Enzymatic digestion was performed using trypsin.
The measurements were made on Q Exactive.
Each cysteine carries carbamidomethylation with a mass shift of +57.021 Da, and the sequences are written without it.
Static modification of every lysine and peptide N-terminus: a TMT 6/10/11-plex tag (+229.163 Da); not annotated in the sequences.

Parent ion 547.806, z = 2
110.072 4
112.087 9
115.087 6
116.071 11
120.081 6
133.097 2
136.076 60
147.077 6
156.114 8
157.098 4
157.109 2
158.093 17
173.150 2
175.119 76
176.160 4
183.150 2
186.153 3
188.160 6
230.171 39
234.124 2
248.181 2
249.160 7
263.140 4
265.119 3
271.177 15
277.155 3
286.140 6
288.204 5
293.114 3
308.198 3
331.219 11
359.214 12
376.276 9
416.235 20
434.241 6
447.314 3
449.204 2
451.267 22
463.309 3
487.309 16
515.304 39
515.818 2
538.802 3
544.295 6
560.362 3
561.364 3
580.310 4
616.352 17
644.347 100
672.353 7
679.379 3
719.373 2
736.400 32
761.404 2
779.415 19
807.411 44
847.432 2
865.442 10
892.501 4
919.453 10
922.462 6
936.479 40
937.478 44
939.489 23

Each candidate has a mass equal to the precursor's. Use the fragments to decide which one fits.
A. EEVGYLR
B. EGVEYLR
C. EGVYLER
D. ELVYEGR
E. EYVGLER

The answer is EGVEYLR, option B. For the b and y ions, the match counts are 7 for A, 11 for B, 7 for C, 3 for D and 3 for E.

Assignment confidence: 99%
Identified fragments:
112.087  Imm-R-NH3
136.076  Imm-Y
157.098  GV internal
157.109  y1-H2O
158.093  y1-NH3
175.119  y1
230.171  tag ion
249.160  YL-CO internal
265.119  EY-CO internal
271.177  y2-NH3
277.155  YL internal
286.140  GVE internal
288.204  y2
293.114  EY internal
331.219  a1
359.214  b1
416.235  b2
434.241  y3-NH3
449.204  GVEY internal
451.267  y3
487.309  a3
515.304  b3
538.802  precursor-H2O++
580.310  y4
616.352  a4
644.347  b4
679.379  y5
719.373  y6-NH3
736.400  y6
779.415  a5
807.411  b5